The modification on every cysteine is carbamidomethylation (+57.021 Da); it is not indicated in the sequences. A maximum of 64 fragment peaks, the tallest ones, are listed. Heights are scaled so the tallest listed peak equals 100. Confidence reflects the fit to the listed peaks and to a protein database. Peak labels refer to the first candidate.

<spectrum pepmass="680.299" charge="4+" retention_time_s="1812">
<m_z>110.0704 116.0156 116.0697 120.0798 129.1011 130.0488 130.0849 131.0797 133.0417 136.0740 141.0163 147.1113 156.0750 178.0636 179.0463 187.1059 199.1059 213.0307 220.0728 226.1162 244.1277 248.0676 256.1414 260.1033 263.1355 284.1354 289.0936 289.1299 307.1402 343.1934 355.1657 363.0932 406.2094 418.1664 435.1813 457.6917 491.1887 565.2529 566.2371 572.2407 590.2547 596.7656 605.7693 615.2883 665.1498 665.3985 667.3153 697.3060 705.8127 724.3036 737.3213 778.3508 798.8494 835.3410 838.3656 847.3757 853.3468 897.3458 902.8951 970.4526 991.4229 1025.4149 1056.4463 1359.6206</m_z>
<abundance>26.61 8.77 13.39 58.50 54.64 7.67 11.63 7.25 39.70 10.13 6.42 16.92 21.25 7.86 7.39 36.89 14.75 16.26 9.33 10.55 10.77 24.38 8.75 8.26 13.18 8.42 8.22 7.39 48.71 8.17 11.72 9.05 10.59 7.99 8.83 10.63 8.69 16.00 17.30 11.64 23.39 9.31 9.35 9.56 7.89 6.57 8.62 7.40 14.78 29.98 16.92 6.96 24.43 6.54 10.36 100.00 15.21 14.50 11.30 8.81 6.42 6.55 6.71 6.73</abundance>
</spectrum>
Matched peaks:
y13²⁺: 847.3757
F immonium: 120.0798
y1-H2O: 129.1011
y2: 307.1402
C(cam) immonium: 133.0417
y6: 724.3036
y12²⁺: 798.8494
b2: 248.0676
b5: 590.2547
y4: 566.2371
y1: 147.1113
b6: 737.3213
y13³⁺: 565.2529
y7: 853.3468
y11²⁺: 705.8127
b7: 897.3458
b5-H2O: 572.2407
y1-NH3: 130.0849
y14-NH3²⁺: 902.8951
internal DK: 244.1277
y3: 406.2094
internal QP: 226.1162
y13-H2O²⁺: 838.3656
a2: 220.0728
b3: 363.0932
internal PW-CO: 256.1414
b4: 491.1887
internal PW: 284.1354
internal CV: 260.1033
internal CQ: 289.0936
internal DKV: 343.1934
y2-H2O: 289.1299
y16-NH3²⁺: 1056.4463
b8: 1025.4149
y7-H2O: 835.3410
y15²⁺: 991.4229
Peptide: SCDKVFCQPWQRCIEGTCVCK
Confidence: very strong
Mods: only the fixed ones
Elemental formula: C112H176N34O35S5
Monoisotopic mass: 2717.1641 Da
Explained intensity: 69%
Precursor neutral mass: 2717.167 Da
Stretches of unproven order: S1-C2, Q11-I14, G16-T17

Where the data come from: The sample was sourced from Homo sapiens. Precursors were fragmented using HCD.